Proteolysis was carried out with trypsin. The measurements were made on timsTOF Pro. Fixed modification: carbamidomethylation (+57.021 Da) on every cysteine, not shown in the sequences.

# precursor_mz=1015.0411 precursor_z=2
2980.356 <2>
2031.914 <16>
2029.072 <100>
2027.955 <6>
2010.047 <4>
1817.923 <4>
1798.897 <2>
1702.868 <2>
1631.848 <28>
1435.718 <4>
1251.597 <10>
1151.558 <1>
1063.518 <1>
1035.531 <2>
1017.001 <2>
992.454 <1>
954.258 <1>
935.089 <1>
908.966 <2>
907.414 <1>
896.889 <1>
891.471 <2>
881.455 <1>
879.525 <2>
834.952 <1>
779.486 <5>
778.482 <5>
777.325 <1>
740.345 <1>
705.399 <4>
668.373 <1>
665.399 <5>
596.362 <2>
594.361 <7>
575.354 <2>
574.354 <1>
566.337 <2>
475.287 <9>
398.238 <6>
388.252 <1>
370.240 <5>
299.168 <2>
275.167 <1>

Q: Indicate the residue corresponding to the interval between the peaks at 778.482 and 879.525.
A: Between the peaks lies a gap of 101.043, matching threonine (T), for which the residue mass is 101.048.

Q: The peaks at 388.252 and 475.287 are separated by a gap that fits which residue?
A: Taking the difference yields 87.035, in agreement with serine (S), residue mass 87.032.

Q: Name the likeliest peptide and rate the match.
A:
1) IVGGAPVAITDGSWMVSIQK 0.99

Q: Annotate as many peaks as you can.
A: {"y(2)": 275.167, "y(3)": 388.252, "b(5)": 398.238, "y(4)": 475.287, "y(5)": 574.354, "b(7)": 594.361, "b(8)": 665.399, "y(6)": 705.399, "b(9)": 778.482, "b(10)": 879.525, "y(7)": 891.471, "y(18)++": 908.966, "y(9)": 1035.531, "y(11)": 1251.597, "y(13)": 1435.718, "y(15)": 1631.848, "y(16)": 1702.868, "y(18)-H2O": 1798.897, "p": 2029.072}

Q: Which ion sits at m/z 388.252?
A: Identity of m/z 388.252: y(3) - the last 3 residues (IQK), charge 1+.